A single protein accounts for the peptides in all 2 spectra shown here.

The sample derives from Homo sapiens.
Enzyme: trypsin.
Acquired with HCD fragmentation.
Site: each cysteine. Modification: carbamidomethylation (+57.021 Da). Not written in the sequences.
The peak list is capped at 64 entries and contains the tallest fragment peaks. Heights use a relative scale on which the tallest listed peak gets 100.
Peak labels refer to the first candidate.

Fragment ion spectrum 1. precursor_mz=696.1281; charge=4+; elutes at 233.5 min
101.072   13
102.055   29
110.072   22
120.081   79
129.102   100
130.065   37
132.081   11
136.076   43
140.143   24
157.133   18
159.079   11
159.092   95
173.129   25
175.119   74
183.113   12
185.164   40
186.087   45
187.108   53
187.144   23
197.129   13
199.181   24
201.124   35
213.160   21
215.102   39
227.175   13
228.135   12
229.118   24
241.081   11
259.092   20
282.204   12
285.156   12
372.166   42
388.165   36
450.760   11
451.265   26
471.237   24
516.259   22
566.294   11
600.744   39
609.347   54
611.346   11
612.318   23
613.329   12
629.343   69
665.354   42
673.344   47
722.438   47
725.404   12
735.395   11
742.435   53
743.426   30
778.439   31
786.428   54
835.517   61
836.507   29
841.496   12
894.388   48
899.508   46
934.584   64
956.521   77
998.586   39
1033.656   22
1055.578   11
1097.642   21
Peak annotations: 175.119 = y1, 673.344 = y5, 786.428 = y6, 899.508 = y7, 998.586 = y8, 1097.642 = y9, 516.259 = b4, 629.343 = b5, 742.435 = b6, 841.496 = b7, 956.521 = b8, 1055.578 = b9, 609.347 = y5-CH4SO, 835.517 = y7-CH4SO, 934.584 = y8-CH4SO, 1033.656 = y9-CH4SO, 612.318 = b5-NH3, 725.404 = b6-NH3, 285.156 = int GQV, 372.166 = int WGQ, 388.165 = int LCN, 471.237 = int WGQV, 101.072 = Q immonium, 102.055 = E immonium, 110.072 = H immonium, 159.092 = W immonium
Top hit: KLCNLLVDVEEWGQVVIIHM(ox)LTR
Estimated probability: 0.99

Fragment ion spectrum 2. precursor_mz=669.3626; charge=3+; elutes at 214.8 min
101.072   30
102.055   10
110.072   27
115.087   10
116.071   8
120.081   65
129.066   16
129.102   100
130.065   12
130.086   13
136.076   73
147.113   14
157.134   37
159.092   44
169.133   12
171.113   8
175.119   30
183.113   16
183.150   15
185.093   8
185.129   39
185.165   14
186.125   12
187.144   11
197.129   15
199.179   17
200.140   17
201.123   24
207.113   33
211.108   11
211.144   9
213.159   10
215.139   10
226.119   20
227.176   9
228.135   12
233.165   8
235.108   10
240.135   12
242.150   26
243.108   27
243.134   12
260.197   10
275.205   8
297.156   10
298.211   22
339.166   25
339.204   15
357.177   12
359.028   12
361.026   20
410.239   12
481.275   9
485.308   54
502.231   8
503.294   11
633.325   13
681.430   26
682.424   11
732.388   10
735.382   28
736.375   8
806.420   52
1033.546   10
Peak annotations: 175.119 = y1, 503.294 = y4, 735.382 = y6, 806.420 = y7, 1033.546 = y9, 357.177 = b3, 633.325 = b5, 732.388 = b6, 211.108 = b2-H2O, 339.166 = b3-H2O, 502.231 = b4-H2O, 102.055 = a1, 201.123 = a2, 101.072 = Q immonium, 136.076 = Y immonium
Top hit: EVQYIVLQNIATMSIQR
Estimated probability: 0.99

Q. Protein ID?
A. AP-3 complex subunit beta-1 (AP3B1, O00203).

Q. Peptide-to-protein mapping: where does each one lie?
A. KLCNLLVDVEEWGQVVIIHMLTR (228-250), EVQYIVLQNIATMSIQR (348-364).

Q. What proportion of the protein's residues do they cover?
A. The peptides include 40 of the 1094 residues of the protein (4%).